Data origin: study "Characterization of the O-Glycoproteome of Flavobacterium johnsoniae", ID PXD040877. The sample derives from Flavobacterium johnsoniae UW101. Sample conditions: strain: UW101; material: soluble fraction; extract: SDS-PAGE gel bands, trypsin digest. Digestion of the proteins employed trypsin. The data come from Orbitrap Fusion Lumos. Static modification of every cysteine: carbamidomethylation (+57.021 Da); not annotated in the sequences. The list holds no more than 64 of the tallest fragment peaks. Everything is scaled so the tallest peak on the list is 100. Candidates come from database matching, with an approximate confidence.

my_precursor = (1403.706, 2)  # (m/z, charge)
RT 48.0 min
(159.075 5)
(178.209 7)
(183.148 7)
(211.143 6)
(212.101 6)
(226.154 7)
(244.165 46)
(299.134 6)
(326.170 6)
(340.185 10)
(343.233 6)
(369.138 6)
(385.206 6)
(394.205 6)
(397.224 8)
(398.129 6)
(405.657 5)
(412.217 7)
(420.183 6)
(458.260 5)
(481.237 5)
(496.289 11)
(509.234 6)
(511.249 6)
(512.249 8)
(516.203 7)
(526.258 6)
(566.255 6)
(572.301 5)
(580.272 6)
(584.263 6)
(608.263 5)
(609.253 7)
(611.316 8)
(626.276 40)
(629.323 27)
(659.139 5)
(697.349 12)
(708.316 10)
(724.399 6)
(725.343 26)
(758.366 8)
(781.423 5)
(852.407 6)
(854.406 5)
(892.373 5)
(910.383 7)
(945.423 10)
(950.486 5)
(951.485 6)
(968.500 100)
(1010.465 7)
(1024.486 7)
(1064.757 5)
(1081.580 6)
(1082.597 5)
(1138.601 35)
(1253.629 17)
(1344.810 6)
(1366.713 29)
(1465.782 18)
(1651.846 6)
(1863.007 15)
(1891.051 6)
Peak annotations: y2 +PK (244.17); y3 +V (343.23); y4 +D (458.26); y5 +N (572.30); y6 +G (629.32); y7 +E (758.37); y9 +PL (968.50); y10 +L (1081.58); y11 +G (1138.60); y12 +D (1253.63); y13 +L (1366.71); y14 +V (1465.78); y15 +W (1651.85); b2 +GT (159.08); b10 (945.42); y2-H2O (226.15); y6-H2O (611.32); y9-H2O (950.49); b3-H2O (212.10); b4-H2O (299.13); b5-H2O (412.22); b6-H2O (526.26); b7-NH3 (584.26); internal PL-CO (183.15); internal PL (211.14); internal DPL (326.17); internal PLE (340.19); internal VLDG (385.21); internal PLW (397.22); internal PLWV (496.29); internal PLEGN (511.25); internal DPLW (512.25); internal PLEGND (626.28); internal PLWVLD (724.40); y9-H2O 13C (951.49)
Plausible peptides:
* GTASLNGTQDPLWVLDGLPLEGNDVPK (confidence 99%)
Elemental formula: C124H196N32O42; Monoisotopic mass: 2805.4185 Da; Cleavages seen: 15 of 26; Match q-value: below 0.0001